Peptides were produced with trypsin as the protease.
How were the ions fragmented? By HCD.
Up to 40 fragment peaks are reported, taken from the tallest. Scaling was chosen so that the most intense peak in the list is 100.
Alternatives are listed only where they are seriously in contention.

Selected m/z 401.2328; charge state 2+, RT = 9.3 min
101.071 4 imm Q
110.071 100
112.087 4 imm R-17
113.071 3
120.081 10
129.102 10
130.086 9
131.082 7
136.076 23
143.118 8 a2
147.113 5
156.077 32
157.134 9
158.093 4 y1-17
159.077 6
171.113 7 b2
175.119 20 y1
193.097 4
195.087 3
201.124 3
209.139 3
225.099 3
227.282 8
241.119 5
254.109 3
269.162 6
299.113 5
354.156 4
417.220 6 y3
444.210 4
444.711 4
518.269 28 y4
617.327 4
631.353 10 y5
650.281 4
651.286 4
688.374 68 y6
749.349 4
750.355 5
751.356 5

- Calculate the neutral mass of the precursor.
  It comes to 800.451 Da, via (m/z − 1.00728) × 2.

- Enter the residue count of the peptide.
  7 residues.

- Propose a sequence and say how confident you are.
  IGITNQR, probability 0.99